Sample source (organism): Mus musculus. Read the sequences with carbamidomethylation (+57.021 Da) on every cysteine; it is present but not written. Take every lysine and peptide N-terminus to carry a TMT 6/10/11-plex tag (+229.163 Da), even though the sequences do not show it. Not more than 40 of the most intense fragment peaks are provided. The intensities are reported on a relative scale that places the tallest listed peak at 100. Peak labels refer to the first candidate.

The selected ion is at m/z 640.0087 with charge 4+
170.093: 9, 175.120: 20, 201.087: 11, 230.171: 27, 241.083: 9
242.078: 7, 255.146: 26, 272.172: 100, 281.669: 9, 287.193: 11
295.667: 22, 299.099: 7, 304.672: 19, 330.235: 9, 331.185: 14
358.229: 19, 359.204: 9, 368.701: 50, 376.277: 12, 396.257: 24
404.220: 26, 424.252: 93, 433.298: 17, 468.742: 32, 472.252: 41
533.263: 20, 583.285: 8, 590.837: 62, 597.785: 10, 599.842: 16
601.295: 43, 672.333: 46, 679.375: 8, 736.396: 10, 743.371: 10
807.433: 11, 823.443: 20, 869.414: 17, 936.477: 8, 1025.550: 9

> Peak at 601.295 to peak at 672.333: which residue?
The residue matching the gap of 71.038 is alanine (A), residue mass 71.037.

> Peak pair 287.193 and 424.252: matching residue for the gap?
Here the gap is 137.059, a match for histidine (H) with its residue mass of 137.059.

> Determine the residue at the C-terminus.
R, arginine.

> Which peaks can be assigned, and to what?
y1	175.12
y2	272.17
y4	472.25
y5	601.30
y6	672.33
y7	743.37
b1	287.19
b2	424.25
b4(2+)	304.67
b5	679.38
b6	736.40
b6(2+)	368.70
b7	807.43
b7(2+)	404.22
b8	936.48
b8(2+)	468.74
b9(2+)	533.26
b10(2+)	597.79
y2-NH3	255.15
y5-H2O	583.29
y9-H3PO4	869.41
b4-H2O(2+)	295.67
b5-H2O(2+)	331.19
a2	396.26
int. AE	201.09
cleaved tag	230.17

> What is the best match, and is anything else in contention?
GHPSAGAEEEGGS(ph)DGS(ph)AAEAEPR
P(correct): 99%
Next best: none found